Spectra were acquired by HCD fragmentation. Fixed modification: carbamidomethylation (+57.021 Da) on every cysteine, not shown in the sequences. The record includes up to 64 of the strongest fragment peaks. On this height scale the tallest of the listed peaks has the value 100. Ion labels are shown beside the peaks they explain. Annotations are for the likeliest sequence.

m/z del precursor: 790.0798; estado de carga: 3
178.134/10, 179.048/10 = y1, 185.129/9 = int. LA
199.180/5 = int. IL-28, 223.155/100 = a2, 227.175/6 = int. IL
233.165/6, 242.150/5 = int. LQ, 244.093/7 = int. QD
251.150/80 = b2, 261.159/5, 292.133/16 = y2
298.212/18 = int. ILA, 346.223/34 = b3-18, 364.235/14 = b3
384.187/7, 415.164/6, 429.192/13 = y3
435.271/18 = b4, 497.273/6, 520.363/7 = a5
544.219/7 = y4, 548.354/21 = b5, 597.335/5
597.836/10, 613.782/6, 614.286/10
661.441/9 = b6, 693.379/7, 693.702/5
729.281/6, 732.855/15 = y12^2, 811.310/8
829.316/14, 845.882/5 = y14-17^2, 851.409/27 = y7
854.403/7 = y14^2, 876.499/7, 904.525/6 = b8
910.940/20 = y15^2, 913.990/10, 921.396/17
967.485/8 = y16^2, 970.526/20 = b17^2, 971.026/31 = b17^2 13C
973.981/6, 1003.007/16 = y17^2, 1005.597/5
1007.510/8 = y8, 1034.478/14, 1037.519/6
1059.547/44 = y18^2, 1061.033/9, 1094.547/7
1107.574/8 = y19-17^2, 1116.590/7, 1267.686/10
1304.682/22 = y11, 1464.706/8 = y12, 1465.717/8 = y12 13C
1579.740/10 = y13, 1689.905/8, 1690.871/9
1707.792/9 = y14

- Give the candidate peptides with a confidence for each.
  HILAILQDCPSLRPPIDHLC 99%

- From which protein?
  NADPH--cytochrome P450 reductase (POR, P16435), residues 426 to 445.

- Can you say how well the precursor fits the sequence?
  The computed m/z is 790.0803; the error is therefore -0.7 ppm.